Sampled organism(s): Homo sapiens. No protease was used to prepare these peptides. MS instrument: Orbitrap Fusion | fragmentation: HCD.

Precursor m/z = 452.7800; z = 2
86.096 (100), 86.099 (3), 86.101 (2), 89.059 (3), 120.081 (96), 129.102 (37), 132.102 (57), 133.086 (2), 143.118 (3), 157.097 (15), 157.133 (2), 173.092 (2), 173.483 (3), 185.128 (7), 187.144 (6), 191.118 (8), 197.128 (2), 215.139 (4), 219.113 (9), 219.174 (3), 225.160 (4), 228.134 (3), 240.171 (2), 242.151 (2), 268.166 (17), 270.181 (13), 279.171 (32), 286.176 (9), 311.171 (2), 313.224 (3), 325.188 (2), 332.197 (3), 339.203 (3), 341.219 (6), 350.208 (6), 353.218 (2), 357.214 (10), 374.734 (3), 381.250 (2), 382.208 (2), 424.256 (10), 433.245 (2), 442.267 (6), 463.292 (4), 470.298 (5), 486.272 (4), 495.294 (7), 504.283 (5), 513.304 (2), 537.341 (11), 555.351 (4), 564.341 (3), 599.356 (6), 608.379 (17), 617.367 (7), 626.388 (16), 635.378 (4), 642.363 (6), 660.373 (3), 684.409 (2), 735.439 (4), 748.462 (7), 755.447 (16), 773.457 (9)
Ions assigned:
132.102: y1
279.171: y2
350.208: y3
463.292: y4
564.341: y5
635.378: y6
748.462: y7
157.097: b2
270.181: b3
341.219: b4
442.267: b5
555.351: b6
626.388: b7
773.457: b8
332.197: y3-H2O
617.367: y6-H2O
424.256: b5-H2O
537.341: b6-H2O
608.379: b7-H2O
755.447: b8-H2O
129.102: a2
313.224: a4
157.133: int IA-CO
173.092: int AT
185.128: int IA
187.144: int TI-CO
191.118: int AF-CO
197.128: int TI-H2O
215.139: int TI
219.113: int AF
268.166: int IAT-H2O
286.176: int IAT
357.214: int ATIA
433.245: int TIAF
86.096: Imm-L/I
120.081: Imm-F
Suggested sequence: GVIATIAFL
Certainty: secure, 99%
Modified residues: none; Molecular formula: C44H73N9O11; Theoretical neutral mass: 903.5430 Da; Mass error: +2.8 ppm; Bond coverage: 7 of 8; Taxon: Homo sapiens; Measured neutral mass: 903.545 Da; Residues whose order the peaks leave open: G1-V2